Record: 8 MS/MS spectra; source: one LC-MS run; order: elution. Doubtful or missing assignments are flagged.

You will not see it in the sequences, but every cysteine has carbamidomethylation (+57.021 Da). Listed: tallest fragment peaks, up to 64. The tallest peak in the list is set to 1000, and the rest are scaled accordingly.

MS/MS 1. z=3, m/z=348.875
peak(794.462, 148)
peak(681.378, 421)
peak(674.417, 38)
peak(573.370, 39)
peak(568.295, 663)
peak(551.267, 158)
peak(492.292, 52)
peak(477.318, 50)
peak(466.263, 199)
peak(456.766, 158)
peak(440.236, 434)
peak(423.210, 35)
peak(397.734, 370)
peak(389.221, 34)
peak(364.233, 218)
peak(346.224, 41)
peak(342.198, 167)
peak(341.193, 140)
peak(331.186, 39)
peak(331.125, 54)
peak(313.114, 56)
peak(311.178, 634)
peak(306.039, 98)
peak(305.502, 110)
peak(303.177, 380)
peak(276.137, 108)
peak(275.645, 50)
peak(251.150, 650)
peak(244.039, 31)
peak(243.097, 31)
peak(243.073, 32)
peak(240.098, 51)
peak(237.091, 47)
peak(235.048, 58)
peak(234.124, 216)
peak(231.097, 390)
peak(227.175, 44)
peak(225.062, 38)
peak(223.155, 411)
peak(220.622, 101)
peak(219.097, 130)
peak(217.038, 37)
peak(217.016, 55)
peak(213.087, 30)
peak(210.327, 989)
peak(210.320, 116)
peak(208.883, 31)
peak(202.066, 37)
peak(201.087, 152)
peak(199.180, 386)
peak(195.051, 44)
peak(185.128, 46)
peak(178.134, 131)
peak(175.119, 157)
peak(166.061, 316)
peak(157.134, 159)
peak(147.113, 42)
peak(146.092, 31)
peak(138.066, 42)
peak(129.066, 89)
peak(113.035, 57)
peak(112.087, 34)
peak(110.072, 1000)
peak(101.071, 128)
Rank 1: LHLIQHQR
Certainty: 0.50
Runners-up: IHLIQHQR (0.50)
Leucine and isoleucine cannot be told apart here.
Interpreted peaks, taking the likeliest candidate: 110.072: imm(H), 568.295: y4+, 251.150: b2+, 311.178: y7+++, 440.236: y3+, 681.378: y5+, 223.155: a2+, 199.180: LI-CO internal, 303.177: y2+, 397.734: y6++, 364.233: b3+, 466.263: y7++, 551.267: y4-NH3+, 175.119: y1+, 794.462: y6+, 341.193: y5++, 101.071: imm(Q), 276.137: y4-NH3++, 220.622: y3++, 492.292: HLIQ internal, 477.318: b4+, 227.175: LI internal, 346.224: b3-H2O+, 423.210: y3-NH3+, 389.221: y6-NH3++, 112.087: imm(R-NH3)

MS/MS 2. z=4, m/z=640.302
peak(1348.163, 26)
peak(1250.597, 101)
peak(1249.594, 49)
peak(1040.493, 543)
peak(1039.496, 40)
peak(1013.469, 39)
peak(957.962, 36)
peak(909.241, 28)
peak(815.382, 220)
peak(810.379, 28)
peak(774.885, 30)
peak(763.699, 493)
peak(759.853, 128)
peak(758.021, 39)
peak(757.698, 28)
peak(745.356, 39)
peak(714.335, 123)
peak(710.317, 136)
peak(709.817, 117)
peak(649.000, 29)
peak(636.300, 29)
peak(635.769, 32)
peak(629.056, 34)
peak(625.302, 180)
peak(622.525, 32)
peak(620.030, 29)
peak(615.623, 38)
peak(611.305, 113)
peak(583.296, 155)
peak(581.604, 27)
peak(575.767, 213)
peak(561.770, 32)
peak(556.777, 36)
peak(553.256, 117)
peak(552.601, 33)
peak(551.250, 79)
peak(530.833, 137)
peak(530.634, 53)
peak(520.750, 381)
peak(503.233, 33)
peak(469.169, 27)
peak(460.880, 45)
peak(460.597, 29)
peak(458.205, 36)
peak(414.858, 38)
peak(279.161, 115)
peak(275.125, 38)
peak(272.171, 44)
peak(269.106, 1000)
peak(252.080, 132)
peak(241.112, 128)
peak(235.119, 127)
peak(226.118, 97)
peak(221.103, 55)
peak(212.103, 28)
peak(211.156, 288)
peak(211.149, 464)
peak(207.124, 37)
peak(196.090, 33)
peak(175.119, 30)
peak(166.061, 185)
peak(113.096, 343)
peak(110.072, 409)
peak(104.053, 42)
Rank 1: MHPNYGHGHHIHVPQTMSSHPR with an M+1 precursor
Certainty: 0.90
Interpreted peaks: 269.106: b2+, 1040.493: y9+, 763.699: y20+++, 110.072: imm(H), 520.750: y9++, 815.382: y7+, 583.296: y5+, 710.317: b12++ isotope, 241.112: a2+, 235.119: HP internal, 714.335: y6+, 709.817: b12++, 226.118: PQ internal, 272.171: y2+, 104.053: imm(M), 1039.496: y18++, 275.125: HH internal, 207.124: HP-CO internal, 957.962: y17++, 458.205: PQTM internal, 561.770: y10-NH3++, 175.119: y1+, 212.103: PN internal, 581.604: b15+++

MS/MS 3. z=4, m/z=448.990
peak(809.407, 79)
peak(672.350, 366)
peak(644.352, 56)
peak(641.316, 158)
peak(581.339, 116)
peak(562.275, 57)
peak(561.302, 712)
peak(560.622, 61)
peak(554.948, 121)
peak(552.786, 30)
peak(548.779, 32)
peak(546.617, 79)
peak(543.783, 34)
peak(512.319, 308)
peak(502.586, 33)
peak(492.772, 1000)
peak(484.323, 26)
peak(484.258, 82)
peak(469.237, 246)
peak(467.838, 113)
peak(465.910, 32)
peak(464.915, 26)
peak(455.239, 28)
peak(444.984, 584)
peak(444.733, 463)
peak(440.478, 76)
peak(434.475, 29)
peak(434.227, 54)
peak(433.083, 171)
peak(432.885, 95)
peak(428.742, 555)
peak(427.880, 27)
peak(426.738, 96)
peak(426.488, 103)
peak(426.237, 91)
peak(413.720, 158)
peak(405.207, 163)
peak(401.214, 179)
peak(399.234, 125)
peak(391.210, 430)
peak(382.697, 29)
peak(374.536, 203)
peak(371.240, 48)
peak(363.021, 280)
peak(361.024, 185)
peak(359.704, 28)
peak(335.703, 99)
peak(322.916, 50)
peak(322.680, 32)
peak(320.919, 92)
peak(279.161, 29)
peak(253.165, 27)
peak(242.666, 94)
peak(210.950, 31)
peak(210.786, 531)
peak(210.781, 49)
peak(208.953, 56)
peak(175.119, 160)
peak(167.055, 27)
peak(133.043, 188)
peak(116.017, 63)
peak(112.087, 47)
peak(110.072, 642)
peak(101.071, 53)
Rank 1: LRELCHQWLRPER
Certainty: 0.99
Interpreted peaks: 492.772: y7++, 561.302: y8++, 110.072: imm(H), 444.984: precursor-NH3++++ isotope, 428.742: y6++, 444.733: precursor-NH3++++, 672.350: b5+, 512.319: b4+, 469.237: b7++, 374.536: y8+++, 133.043: imm(C(cam)), 401.214: y3+, 405.207: b6++, 175.119: y1+, 641.316: y9++, 399.234: b3+, 335.703: y5++, 484.258: y7-NH3++, 809.407: b6+, 560.622: y12+++, 562.275: b8++, 644.352: a5+, 101.071: imm(Q), 371.240: a3+, 112.087: imm(R-NH3), 552.786: y8-NH3++, 279.161: y4++, 253.165: b2-NH3+, 427.880: y9+++, 464.915: b10+++, 484.323: a4+

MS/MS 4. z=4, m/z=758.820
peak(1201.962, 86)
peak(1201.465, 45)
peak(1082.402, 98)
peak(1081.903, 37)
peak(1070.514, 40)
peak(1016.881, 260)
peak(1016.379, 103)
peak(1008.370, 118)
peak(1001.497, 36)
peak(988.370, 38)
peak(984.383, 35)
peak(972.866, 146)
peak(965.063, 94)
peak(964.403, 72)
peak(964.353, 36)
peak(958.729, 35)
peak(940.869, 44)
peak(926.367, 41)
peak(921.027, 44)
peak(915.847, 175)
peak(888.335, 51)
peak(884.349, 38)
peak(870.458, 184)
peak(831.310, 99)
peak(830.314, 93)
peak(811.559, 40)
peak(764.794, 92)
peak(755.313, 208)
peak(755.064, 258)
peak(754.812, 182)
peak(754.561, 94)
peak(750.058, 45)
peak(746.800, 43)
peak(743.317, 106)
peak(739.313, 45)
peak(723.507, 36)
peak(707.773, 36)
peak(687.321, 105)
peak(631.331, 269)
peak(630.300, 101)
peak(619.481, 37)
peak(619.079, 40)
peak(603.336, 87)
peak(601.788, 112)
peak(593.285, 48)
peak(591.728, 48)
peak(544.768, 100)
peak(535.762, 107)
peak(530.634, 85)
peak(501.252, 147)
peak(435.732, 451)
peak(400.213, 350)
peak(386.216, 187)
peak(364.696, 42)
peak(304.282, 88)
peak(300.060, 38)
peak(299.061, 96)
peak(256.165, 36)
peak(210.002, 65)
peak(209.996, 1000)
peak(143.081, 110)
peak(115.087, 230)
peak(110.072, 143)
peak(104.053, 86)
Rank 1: AALTHHPAAMSNGNMNTMGHMMEM(+15.99)MGSR
Certainty: 0.35
Runners-up: AALTHHPAAMSNGNMNTMGHMM(+15.99)EMMGSR (0.30); AALTHHPAAMSNGNMNTMGHMMEMM(+15.99)GSR (0.20); AALTHHPAAMSNGNMNTMGHM(+15.99)MEMMGSR (0.20)
Positional isomers that this scan does not fully resolve.
Interpreted peaks, taking the likeliest candidate: 435.732: b9++, 400.213: b8++, 631.331: b6+, 755.064: precursor-NH3++++ 2nd isotope, 115.087: a2+, 755.313: precursor-NH3++++ 3rd isotope, 870.458: b9+, 754.812: precursor-NH3++++ isotope, 915.847: y16++, 501.252: b10++, 972.866: y17++, 110.072: imm(H), 601.788: b12++, 143.081: b2+, 535.762: b11-H2O++, 687.321: b14++, 1016.379: y18++, 630.300: b13++, 544.768: b11++, 754.561: precursor-NH3++++, 830.314: y14++, 764.794: y13++, 603.336: a6+, 104.053: imm(M), 1201.962: y22++ isotope, 591.728: y10++, 1201.465: y22++, 940.869: y17-CH4SO++, 364.696: b7++, 926.367: y25+++, 1070.514: b11-H2O+, 988.370: y8+, 1081.903: y19++, 964.353: y17-NH3++, 1001.497: b10+, 707.773: y12++, 256.165: b3+, 984.383: y18-CH4SO++

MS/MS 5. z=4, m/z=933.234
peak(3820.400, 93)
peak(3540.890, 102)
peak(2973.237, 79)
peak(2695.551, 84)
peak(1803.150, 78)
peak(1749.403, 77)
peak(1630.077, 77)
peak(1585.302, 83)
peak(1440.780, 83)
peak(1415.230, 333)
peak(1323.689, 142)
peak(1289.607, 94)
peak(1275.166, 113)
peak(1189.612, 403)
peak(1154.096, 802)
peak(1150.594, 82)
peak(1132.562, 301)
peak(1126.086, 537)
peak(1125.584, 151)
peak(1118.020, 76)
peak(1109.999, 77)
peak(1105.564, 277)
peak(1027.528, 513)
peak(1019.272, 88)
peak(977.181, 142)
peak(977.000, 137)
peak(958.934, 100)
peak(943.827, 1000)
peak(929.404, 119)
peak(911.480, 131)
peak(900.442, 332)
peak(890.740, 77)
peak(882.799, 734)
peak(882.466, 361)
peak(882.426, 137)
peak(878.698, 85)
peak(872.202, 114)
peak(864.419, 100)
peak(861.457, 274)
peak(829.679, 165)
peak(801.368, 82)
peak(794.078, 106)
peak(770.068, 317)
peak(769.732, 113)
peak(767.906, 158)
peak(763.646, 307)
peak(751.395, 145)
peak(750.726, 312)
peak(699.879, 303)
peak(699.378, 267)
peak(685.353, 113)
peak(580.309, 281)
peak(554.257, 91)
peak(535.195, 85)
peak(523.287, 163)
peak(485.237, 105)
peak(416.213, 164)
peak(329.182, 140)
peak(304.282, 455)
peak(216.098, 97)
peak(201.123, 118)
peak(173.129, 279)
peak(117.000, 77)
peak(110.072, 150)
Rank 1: TVQSPNSSVPSPGLAGPVTMTSVHPPIRSPSASSVGSR with an M+1 precursor
Certainty: 0.90
Interpreted peaks: 943.827: y29+++, 1154.096: y23++, 882.799: y27+++ isotope, 1126.086: y22++ isotope, 1027.528: y20++, 1189.612: y24++, 882.466: y27+++, 1415.230: y29++, 900.442: b9+, 770.068: y23+++ isotope, 750.726: y22+++, 699.879: y14++ isotope, 173.129: a2+, 699.378: y14++, 416.213: b4+, 523.287: PSPGLA internal, 767.906: y15++, 1125.584: y22++, 110.072: imm(H), 329.182: b3+, 977.000: y19++, 882.426: b9-H2O+, 911.480: y18++, 201.123: b2+, 685.353: y20+++, 769.732: y23+++, 485.237: PNSSV internal, 216.098: QS internal, 801.368: b8+

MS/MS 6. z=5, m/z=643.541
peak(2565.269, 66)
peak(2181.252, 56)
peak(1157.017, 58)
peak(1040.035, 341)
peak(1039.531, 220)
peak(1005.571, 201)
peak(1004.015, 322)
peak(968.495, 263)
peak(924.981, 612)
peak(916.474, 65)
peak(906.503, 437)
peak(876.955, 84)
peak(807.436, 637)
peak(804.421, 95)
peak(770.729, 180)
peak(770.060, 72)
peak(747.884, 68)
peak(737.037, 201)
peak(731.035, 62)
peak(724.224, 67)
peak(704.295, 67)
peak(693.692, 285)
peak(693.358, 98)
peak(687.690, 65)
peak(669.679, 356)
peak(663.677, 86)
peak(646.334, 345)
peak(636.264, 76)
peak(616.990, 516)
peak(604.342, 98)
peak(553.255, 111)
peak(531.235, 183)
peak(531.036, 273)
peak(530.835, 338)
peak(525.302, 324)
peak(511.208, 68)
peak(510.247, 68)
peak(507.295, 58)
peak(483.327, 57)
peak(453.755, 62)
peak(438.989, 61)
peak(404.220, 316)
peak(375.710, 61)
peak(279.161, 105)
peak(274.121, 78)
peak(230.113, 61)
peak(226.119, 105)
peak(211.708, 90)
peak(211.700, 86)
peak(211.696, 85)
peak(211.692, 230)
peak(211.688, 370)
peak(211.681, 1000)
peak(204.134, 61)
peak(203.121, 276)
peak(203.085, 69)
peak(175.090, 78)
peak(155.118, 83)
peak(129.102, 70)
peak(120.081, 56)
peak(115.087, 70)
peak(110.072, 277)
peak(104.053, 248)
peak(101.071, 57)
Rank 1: APTAALPQGVVMAASPGSLHSPQQLAEEATRK
Certainty: 0.90
Interpreted peaks: 807.436: b9+, 924.981: y17++, 616.990: y17+++, 906.503: b10+, 669.679: y19+++, 1040.035: y20++ isotope, 525.302: b6+, 1004.015: y19++, 110.072: imm(H), 968.495: y18++, 104.053: imm(M), 1039.531: y20++, 737.037: y21+++, 1005.571: b11+, 226.119: PQ internal, 604.342: y5+, 693.358: y20+++, 804.421: y7+, 175.090: MA-CO internal, 274.121: MAA internal, 770.060: y22+++, 129.102: y1-H2O+, 203.085: MA internal, 747.884: y13++, 916.474: y17-NH3++, 230.113: AAS internal, 507.295: b6-H2O+, 101.071: imm(Q)

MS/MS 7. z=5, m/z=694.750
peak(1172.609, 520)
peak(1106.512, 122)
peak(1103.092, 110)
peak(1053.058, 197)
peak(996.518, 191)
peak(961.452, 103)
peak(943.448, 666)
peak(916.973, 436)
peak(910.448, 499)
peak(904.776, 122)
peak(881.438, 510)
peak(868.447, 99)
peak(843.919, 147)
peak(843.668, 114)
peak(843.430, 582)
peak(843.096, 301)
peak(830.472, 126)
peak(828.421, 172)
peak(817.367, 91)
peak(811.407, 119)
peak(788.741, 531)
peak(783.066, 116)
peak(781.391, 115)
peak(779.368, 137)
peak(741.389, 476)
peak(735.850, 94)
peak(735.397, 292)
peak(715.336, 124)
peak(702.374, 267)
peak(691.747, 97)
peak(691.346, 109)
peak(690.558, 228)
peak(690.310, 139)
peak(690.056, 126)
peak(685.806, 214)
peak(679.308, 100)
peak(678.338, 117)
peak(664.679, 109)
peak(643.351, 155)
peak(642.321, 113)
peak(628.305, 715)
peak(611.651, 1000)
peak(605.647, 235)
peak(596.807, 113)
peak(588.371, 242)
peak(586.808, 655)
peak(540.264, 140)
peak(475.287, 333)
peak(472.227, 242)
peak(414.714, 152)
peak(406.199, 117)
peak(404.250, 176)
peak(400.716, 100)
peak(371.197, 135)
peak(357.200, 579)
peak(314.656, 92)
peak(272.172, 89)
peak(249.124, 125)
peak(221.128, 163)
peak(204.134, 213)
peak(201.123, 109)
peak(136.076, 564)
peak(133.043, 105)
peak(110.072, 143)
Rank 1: VERENLSDYCVLGQRPMHLPNMNQLASLGK
Certainty: 0.99
Interpreted peaks: 628.305: b5+, 943.448: b8+, 586.808: y11++, 843.430: y22+++ isotope, 136.076: imm(Y), 788.741: y21+++, 1172.609: y11+, 881.438: y23+++, 910.448: b15++, 741.389: b6+, 475.287: y5+, 843.096: y22+++, 735.397: y20+++, 702.374: y19+++, 588.371: y6+, 472.227: b8++, 204.134: y2+, 1053.058: y19++, 996.518: y18++, 404.250: y4+, 828.421: b7+, 643.351: y12++, 414.714: b7++, 110.072: imm(H), 371.197: b6++, 830.472: y8+, 249.124: b4-NH3++, 1106.512: b9+, 406.199: b7-NH3++, 691.346: precursor-NH3^5, 664.679: y18+++, 201.123: a2+, 133.043: imm(C(cam)), 961.452: b24+++, 314.656: b5++

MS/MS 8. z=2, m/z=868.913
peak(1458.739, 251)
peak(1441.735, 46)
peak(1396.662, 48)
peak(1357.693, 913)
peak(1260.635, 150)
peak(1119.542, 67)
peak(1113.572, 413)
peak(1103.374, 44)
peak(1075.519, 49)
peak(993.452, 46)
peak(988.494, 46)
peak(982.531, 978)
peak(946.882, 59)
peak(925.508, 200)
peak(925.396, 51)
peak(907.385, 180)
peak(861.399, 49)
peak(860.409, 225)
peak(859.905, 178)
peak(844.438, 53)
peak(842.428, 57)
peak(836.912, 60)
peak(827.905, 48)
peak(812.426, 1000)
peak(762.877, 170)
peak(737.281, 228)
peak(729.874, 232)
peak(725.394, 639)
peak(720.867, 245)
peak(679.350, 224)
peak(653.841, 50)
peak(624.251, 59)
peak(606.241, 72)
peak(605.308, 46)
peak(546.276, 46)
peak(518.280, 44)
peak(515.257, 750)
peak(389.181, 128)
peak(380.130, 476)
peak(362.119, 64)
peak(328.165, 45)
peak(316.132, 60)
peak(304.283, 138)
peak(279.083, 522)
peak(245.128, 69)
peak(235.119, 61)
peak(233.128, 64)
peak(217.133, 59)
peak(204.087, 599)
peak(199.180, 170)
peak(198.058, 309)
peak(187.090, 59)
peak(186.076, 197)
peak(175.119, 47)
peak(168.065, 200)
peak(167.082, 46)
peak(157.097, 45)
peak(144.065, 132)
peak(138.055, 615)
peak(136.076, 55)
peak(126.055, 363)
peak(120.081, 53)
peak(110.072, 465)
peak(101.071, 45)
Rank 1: M(+15.99)MTPFMGISPLPGGER
Certainty: 0.60
Runners-up: MM(+15.99)TPFMGISPLPGGER (0.40)
Positional isomers that this scan does not fully resolve.
Interpreted peaks, taking the likeliest candidate: 812.426: y8+, 982.531: y10+, 1357.693: y13+, 515.257: y5+, 725.394: y7+, 279.083: b2+, 380.130: b3+, 1113.572: y11+, 1458.739: y14+, 720.867: y14-H2O++, 729.874: y14++, 737.281: b6-H2O+, 860.409: precursor-H2O++ isotope, 679.350: y13++, 925.508: y9+, 907.385: b8-H2O+, 859.905: precursor-H2O++, 1260.635: y12+, 606.241: b5-H2O+, 245.128: PF internal, 362.119: b3-H2O+, 836.912: precursor-CH4SO++, 316.132: b3-CH4SO+, 624.251: b5+, 217.133: PF-CO internal, 120.081: imm(F), 925.396: b8+, 861.399: b8-CH4SO+, 175.119: y1+, 546.276: PFMGI internal

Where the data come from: The sample was obtained from Homo sapiens. The study maps SUMOylation sites across the human proteome with a K0-SUMO enrichment strategy and examines co-modification with phosphorylation. U2OS cells were analysed in four replicates under control conditions and, as indicated by the CI label, after inhibition of cyclin-dependent kinases. Each sample was measured unfractionated and as seven fractions. Sample details: strain: U2OS; material: cells; extract: SUMO-modified peptides enriched; method: Q Exactive HF, fractionated; fraction: fraction 6. Peptides were generated by digestion with trypsin. Peptide fragmentation: HCD.